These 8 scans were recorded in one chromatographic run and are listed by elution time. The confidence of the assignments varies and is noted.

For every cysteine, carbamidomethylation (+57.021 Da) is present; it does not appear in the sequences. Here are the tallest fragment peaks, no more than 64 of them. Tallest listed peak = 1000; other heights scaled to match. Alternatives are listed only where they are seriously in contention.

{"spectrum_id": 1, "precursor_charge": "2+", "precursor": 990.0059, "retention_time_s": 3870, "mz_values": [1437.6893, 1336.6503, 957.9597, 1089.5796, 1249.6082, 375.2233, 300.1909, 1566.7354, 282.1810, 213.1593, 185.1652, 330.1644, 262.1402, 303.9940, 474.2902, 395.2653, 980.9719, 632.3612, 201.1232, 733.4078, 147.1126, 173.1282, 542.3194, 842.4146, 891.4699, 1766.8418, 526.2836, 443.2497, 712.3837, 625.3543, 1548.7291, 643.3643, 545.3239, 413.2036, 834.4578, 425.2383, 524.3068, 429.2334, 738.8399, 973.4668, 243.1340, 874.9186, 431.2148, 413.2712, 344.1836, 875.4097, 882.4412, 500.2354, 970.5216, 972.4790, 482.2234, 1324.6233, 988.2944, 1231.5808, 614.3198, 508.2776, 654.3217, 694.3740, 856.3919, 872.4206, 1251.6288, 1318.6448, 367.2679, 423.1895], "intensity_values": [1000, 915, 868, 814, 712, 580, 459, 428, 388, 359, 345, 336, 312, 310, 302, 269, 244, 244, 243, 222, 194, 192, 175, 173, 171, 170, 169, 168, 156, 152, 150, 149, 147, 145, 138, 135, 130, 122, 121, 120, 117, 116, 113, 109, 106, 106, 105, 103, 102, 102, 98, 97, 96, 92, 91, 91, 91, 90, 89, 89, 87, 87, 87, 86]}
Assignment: LVSLETSCTPGTTSAVLDK
Chance of being right: 0.99
Theoretical neutral mass: 1977.9929 Da
Fragment matches: 147.1126 -> y1 | 173.1282 -> int SL-CO | 185.1652 -> a2 | 201.1232 -> int SL | 213.1593 -> b2 | 243.1340 -> int LE | 262.1402 -> y2 | 282.1810 -> b3-H2O | 300.1909 -> b3 | 330.1644 -> int SLE | 344.1836 -> int LET | 375.2233 -> y3 | 395.2653 -> b4-H2O | 413.2712 -> b4 | 429.2334 -> int VSLE | 431.2148 -> int SLET | 474.2902 -> y4 | 524.3068 -> b5-H2O | 542.3194 -> b5 | 545.3239 -> y5 | 625.3543 -> b6-H2O | 632.3612 -> y6 | 643.3643 -> b6 | 712.3837 -> b7-H2O | 733.4078 -> y7 | 834.4578 -> y8 | 872.4206 -> b8-H2O | 874.9186 -> y17-H2O++ | 875.4097 -> y17-NH3++ | 891.4699 -> y9 | 970.5216 -> y10-H2O | 973.4668 -> b9-H2O | 1089.5796 -> y11 | 1231.5808 -> y12-H2O | 1249.6082 -> y12 | 1318.6448 -> y13-H2O | 1336.6503 -> y13 | 1437.6893 -> y14 | 1548.7291 -> y15-H2O | 1566.7354 -> y15 | 1766.8418 -> y17

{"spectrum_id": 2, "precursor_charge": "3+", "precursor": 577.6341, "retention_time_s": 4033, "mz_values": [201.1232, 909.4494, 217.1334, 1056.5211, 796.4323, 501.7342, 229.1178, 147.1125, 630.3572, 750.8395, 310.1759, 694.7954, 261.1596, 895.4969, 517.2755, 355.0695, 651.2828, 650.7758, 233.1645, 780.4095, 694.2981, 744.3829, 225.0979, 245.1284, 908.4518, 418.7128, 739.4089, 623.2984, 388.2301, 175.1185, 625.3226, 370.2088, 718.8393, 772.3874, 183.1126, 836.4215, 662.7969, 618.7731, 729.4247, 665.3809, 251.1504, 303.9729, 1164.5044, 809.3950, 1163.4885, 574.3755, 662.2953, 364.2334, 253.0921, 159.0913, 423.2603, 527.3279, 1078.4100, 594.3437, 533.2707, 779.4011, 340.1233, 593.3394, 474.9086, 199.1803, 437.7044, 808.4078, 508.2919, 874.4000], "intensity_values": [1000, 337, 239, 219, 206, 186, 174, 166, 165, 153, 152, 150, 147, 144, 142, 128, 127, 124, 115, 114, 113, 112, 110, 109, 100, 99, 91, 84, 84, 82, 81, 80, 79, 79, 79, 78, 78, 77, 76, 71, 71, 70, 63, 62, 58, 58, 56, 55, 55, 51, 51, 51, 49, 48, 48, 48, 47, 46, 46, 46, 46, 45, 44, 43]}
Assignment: LHEDHLEQVLEAAAR
Chance of being right: 0.90
Theoretical neutral mass: 1729.8747 Da
Fragment matches: 175.1185 -> y1 | 251.1504 -> b2 | 388.2301 -> y4 | 437.7044 -> b7++ | 501.7342 -> b8++ | 517.2755 -> y5 | 630.3572 -> y6 | 729.4247 -> y7 | 809.3950 -> y14++ | 874.4000 -> b7
Looks chimeric with: DLISHDEM[Oxidation]FSDIYK (3+, m/z 576.93): 147.1125 -> y1 | 229.1178 -> b2 | 310.1759 -> y2 | 423.2603 -> y3 | 625.3226 -> y5 | 772.3874 -> y6 | 1163.4885 -> y9

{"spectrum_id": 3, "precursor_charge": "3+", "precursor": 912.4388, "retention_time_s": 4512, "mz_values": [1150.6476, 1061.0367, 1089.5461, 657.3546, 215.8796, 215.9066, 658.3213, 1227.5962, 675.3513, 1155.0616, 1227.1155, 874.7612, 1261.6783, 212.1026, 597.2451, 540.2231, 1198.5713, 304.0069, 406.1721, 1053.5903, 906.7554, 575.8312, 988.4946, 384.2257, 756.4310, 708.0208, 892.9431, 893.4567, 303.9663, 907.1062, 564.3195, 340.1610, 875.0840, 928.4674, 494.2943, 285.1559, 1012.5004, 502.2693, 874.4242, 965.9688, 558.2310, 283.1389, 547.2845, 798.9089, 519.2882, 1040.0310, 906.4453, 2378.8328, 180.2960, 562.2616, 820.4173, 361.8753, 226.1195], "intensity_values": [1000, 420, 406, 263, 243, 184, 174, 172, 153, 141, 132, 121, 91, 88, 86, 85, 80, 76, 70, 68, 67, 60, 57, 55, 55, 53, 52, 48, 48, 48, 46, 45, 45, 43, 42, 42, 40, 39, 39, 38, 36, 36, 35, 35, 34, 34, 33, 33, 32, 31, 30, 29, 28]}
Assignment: GGPAGSMGPPAAPSSFRPEDELEHLTK
Chance of being right: 0.90
Theoretical neutral mass: 2734.3021 Da
Fragment matches: 212.1026 -> b3 | 226.1195 -> int GPA | 283.1389 -> b4 | 340.1610 -> b5 | 540.2231 -> b7-H2O | 558.2310 -> b7 | 597.2451 -> b8-H2O | 675.3513 -> y11-NH3++ | 874.4242 -> y25+++ | 892.9431 -> y15++ | 906.4453 -> parent-H2O+++ | 906.7554 -> parent-NH3+++ | 928.4674 -> y16++ | 1012.5004 -> y18++ | 1061.0367 -> y19++ | 1089.5461 -> y20++ | 1155.0616 -> y21++ | 1198.5713 -> y22++ | 1227.1155 -> y23++

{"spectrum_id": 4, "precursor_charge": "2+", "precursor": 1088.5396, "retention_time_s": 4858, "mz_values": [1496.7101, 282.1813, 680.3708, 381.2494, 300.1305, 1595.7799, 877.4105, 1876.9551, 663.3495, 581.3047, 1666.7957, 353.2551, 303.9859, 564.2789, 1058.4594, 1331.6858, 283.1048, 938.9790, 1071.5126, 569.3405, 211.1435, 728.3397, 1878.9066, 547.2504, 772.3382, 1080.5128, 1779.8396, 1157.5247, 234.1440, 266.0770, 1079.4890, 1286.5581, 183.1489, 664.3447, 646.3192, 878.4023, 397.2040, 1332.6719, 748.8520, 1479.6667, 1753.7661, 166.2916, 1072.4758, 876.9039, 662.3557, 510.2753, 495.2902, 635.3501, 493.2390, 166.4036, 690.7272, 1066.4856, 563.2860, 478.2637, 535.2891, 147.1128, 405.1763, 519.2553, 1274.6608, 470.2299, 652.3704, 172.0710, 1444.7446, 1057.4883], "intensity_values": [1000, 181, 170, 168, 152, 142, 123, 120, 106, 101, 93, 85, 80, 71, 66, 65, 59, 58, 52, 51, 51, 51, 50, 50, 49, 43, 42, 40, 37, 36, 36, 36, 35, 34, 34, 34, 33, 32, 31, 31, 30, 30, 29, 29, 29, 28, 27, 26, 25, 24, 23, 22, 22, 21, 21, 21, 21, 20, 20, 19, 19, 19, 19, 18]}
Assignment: NGQPLAVPLEVNSEGYMTTR
Chance of being right: 0.90
Theoretical neutral mass: 2175.0630 Da
Fragment matches: 172.0710 -> b2 | 183.1489 -> int PL-CO | 211.1435 -> int PL | 282.1813 -> int PLA | 283.1048 -> b3-NH3 | 300.1305 -> b3 | 381.2494 -> int PLAV | 493.2390 -> b5-NH3 | 510.2753 -> b5 | 563.2860 -> b6-H2O | 564.2789 -> b6-NH3 | 581.3047 -> b6 | 662.3557 -> b7-H2O | 663.3495 -> b7-NH3 | 680.3708 -> b7 | 728.3397 -> y6 | 748.8520 -> y13++ | 938.9790 -> y17++ | 1058.4594 -> y9 | 1157.5247 -> y10 | 1286.5581 -> y11 | 1479.6667 -> y13-NH3 | 1496.7101 -> y13 | 1595.7799 -> y14 | 1666.7957 -> y15 | 1876.9551 -> y17

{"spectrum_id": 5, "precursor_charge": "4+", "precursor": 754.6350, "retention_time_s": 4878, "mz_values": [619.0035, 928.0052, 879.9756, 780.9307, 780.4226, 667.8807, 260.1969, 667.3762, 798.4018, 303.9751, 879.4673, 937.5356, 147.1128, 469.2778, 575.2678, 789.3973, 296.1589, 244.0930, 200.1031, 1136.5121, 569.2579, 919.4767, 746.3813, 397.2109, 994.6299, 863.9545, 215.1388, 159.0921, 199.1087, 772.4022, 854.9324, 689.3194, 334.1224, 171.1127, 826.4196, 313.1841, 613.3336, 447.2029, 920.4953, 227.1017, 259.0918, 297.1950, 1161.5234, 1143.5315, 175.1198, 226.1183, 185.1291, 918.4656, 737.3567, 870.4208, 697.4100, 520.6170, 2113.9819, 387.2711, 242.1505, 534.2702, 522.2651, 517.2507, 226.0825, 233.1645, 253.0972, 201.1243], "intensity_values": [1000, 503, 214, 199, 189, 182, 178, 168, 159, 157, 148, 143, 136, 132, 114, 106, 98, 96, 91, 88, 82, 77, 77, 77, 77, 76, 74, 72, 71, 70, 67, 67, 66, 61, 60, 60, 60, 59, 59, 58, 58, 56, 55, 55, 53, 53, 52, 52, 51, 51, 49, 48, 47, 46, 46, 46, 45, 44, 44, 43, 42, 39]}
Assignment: WM[Oxidation]LQTLNEEPPTPEPAVEPPRTPELK
Chance of being right: 0.90
Theoretical neutral mass: 3014.5059 Da
Fragment matches: 147.1128 -> y1 | 159.0921 -> immonium W | 171.1127 -> int AV | 199.1087 -> int PT | 215.1388 -> int TL | 226.0825 -> int NE-H2O | 227.1017 -> int EP | 242.1505 -> int LQ | 244.0930 -> int NE | 259.0918 -> int EE | 260.1969 -> y2 | 296.1589 -> int PPT | 313.1841 -> y8+++ | 334.1224 -> b2 | 397.2109 -> int EPAV | 447.2029 -> b3 | 469.2778 -> y8++ | 520.6170 -> y14+++ | 575.2678 -> b4 | 619.0035 -> y17+++ | 667.3762 -> y12++ | 667.8807 -> y12++ M+1 | 780.4226 -> y14++ | 780.9307 -> y14++ M+1 | 789.3973 -> b6 | 879.4673 -> y16++ | 879.9756 -> y16++ M+1 | 919.4767 -> y17-NH3++ | 928.0052 -> y17++ | 937.5356 -> y8 | 1143.5315 -> b9-H2O | 1161.5234 -> b9

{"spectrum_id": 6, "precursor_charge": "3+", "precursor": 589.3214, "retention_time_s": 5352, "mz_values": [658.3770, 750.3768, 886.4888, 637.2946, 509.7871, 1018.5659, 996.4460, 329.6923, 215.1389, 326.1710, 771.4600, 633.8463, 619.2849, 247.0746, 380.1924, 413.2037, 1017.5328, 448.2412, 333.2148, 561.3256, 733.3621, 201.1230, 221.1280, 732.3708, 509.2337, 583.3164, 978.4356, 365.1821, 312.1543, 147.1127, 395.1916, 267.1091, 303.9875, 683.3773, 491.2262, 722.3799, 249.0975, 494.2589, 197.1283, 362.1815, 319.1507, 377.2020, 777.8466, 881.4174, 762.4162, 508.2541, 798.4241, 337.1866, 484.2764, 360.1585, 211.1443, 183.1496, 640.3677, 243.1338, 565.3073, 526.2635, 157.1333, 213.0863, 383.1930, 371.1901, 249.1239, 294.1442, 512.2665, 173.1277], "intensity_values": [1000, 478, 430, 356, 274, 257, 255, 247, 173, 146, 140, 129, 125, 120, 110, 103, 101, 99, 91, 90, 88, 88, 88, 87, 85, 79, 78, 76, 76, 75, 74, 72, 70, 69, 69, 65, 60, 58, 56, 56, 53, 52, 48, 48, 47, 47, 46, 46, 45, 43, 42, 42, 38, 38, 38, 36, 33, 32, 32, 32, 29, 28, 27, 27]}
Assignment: ELSAVTFPDIIRNYK
Chance of being right: 0.90
Theoretical neutral mass: 1764.9410 Da
Fragment matches: 147.1127 -> y1 | 215.1389 -> a2 | 243.1338 -> b2 | 312.1543 -> b3-H2O | 383.1930 -> b4-H2O | 509.7871 -> y8++ | 583.3164 -> y9++ | 633.8463 -> y10++ | 683.3773 -> y11++ | 762.4162 -> y13++ | 1018.5659 -> y8
Looks chimeric with: EHLEQLMDLPLDSVK (3+, m/z 589.64): 267.1091 -> b2 | 333.2148 -> y3 | 380.1924 -> b3 | 448.2412 -> y4 | 509.2337 -> b4 | 561.3256 -> y5 | 637.2946 -> b5 | 658.3770 -> y6 | 750.3768 -> b6 | 771.4600 -> y7 | 881.4174 -> b7 | 886.4888 -> y8 | 996.4460 -> b8 | 1017.5328 -> y9

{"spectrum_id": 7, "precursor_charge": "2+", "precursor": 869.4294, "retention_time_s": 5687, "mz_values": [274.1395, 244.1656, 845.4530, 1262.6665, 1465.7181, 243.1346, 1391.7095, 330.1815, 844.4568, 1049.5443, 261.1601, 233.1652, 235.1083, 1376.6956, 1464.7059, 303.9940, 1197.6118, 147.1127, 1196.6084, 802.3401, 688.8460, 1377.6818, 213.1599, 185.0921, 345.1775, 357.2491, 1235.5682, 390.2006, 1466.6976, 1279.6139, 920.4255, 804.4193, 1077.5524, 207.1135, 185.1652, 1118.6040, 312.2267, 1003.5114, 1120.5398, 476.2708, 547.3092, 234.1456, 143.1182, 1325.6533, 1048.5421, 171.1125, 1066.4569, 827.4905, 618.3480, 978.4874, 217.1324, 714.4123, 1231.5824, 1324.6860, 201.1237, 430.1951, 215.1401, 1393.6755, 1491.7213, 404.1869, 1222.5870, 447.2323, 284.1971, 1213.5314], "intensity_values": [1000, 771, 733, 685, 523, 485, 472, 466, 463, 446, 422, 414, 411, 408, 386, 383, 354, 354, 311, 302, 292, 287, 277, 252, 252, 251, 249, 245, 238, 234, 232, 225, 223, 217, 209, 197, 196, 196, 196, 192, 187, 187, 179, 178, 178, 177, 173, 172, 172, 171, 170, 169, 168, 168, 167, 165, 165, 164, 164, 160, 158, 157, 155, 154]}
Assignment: LFELDSLTGEWHYK
Chance of being right: 0.90
Theoretical neutral mass: 1736.8410 Da
Fragment matches: 147.1127 -> y1 | 233.1652 -> a2 | 261.1601 -> b2 | 390.2006 -> b3 | 447.2323 -> y3 | 920.4255 -> y7 | 1120.5398 -> y9 | 1235.5682 -> y10
Looks chimeric with: FSIEGSYQLEEVLPK (2+, m/z 869.95): 235.1083 -> b2 | 244.1656 -> y2 | 357.2491 -> y3 | 827.4905 -> y7 | 1118.6040 -> y9 | 1262.6665 -> y11 | 1391.7095 -> y12

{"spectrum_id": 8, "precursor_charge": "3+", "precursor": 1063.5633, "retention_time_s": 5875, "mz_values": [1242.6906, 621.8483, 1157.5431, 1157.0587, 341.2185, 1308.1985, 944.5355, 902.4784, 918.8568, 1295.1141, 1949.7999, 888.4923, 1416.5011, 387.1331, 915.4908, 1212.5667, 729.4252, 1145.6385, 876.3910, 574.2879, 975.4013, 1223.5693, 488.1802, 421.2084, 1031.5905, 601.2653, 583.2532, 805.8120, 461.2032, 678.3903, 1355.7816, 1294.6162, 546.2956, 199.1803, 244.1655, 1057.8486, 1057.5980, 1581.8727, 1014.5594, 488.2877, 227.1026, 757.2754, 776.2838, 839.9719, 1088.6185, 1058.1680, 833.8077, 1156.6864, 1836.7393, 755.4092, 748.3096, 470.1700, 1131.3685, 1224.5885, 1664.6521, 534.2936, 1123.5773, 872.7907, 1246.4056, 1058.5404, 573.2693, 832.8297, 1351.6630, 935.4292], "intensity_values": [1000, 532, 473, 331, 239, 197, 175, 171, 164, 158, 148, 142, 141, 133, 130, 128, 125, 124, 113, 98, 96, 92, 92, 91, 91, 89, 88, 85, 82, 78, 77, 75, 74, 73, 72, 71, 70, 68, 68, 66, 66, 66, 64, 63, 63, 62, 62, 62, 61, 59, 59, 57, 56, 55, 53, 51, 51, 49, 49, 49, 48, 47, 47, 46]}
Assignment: APEYIPNAHQFGLAEGSHLVLPFNQLAVR
Chance of being right: 0.60
Fragment matches: 461.2032 -> b4 | 546.2956 -> a5 | 574.2879 -> b5 | 944.5355 -> y8 | 1156.6864 -> y10 | 1308.1985 -> y24++

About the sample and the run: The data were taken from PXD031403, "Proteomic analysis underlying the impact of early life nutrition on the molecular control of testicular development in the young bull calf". Sample from Bos taurus. The sample: material: testes parenchyma. The protease used was trypsin. Note that the data were acquired on Q Exactive with HCD fragmentation.